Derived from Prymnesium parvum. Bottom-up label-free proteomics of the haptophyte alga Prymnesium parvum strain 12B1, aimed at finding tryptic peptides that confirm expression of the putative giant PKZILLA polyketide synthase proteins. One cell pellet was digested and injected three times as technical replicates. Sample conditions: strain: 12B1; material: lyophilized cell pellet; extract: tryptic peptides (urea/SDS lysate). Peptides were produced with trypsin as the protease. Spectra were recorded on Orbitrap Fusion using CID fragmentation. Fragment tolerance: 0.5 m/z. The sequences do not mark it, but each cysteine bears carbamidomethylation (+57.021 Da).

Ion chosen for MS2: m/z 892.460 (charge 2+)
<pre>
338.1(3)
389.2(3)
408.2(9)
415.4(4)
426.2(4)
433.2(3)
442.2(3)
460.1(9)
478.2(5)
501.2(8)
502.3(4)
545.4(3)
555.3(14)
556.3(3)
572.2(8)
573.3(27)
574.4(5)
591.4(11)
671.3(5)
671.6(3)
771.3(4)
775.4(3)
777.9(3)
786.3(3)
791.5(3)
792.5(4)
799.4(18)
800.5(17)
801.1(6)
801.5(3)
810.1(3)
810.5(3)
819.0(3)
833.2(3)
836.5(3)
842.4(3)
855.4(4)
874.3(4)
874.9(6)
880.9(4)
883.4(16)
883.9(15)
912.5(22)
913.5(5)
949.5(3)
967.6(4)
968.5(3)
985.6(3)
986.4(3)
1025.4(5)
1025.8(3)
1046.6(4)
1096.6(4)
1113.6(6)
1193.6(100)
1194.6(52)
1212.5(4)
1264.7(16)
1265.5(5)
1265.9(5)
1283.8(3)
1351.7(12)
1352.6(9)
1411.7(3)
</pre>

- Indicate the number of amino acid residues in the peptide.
  It contains 17 residues.

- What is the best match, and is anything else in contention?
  {"IATFSAPALLQVAHESE": "99%"}

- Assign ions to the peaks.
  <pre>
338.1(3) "none"
389.2(3) "none"
408.2(9) "none"
415.4(4) "b4-H2O"
426.2(4) "none"
433.2(3) "b4"
442.2(3) "none"
460.1(9) "none"
478.2(5) "none"
501.2(8) "y4"
502.3(4) "none"
545.4(3) "none"
555.3(14) "none"
556.3(3) "none"
572.2(8) "y5"
573.3(27) "b6-H2O"
574.4(5) "b6-H2O iso1"
591.4(11) "b6"
671.3(5) "y6"
671.6(3) "none"
771.3(4) "none"
775.4(3) "none"
777.9(3) "none"
786.3(3) "none"
791.5(3) "none"
792.5(4) "none"
799.4(18) "y7"
800.5(17) "none"
801.1(6) "none"
801.5(3) "none"
810.1(3) "none"
810.5(3) "none"
819.0(3) "none"
833.2(3) "none"
836.5(3) "none"
842.4(3) "none"
855.4(4) "none"
874.3(4) "none"
874.9(6) "none"
880.9(4) "none"
883.4(16) "parent-H2O++"
883.9(15) "none"
912.5(22) "y8"
913.5(5) "y8 iso1"
949.5(3) "none"
967.6(4) "b10-H2O"
968.5(3) "none"
985.6(3) "b10"
986.4(3) "none"
1025.4(5) "y9"
1025.8(3) "none"
1046.6(4) "none"
1096.6(4) "none"
1113.6(6) "b11"
1193.6(100) "y11"
1194.6(52) "y11 iso1"
1212.5(4) "none"
1264.7(16) "y12"
1265.5(5) "y12 iso1"
1265.9(5) "none"
1283.8(3) "b13"
1351.7(12) "y13"
1352.6(9) "y13 iso1"
1411.7(3) "none"
</pre>

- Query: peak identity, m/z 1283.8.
  It is b13 at m/z 1283.8: the first 13 residues (IATFSAPALLQVA), charge 1+.

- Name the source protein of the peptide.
  Uncharacterized protein (AB1Y20_017509, A0AB34JMU9), residues 953 to 969.